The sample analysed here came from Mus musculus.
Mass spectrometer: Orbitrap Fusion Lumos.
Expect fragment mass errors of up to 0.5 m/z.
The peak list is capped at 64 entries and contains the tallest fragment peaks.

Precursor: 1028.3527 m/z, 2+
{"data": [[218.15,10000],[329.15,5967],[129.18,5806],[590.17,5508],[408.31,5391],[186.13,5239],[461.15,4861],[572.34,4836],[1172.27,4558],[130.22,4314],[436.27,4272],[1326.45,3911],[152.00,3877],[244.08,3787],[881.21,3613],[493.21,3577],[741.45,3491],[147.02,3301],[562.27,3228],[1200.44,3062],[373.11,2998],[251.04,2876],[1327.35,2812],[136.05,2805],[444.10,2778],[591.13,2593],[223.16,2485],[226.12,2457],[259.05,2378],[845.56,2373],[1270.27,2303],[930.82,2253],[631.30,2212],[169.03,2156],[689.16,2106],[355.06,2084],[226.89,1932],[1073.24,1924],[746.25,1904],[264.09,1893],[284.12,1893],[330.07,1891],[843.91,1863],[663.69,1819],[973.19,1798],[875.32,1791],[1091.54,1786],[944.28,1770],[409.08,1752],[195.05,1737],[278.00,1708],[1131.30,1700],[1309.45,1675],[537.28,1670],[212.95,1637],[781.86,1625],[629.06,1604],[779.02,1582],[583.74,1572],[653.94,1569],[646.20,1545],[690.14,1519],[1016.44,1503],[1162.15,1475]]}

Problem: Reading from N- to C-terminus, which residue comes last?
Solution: K (lysine).

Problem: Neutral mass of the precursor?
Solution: 2054.691 Da, found by subtracting 1.00728 from the m/z and multiplying the difference by 2.

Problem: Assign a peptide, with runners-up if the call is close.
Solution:
1. GQLHGS(ph)S(ph)DES(ph)EVENEAK (firm, 99%)

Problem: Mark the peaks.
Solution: 147.02 is y1; 218.15 is y2; 461.15 is y4; 590.17 is y5; 689.16 is y6; 186.13 is b2; 436.27 is b4; 493.21 is b5; 129.18 is y1-H2O; 1016.44 is y9-H3PO4; 1131.30 is y10-H3PO4; 169.03 is b2-NH3; 562.27 is b6-H3PO4; 973.19 is b9-H3PO4; 444.10 is y4-NH3 or y8-H3PO4^2; 591.13 is y5 iso1

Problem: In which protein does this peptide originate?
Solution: U3 small nucleolar RNA-associated protein 18 homolog (Utp18, Q5SSI6), residues 109 to 125.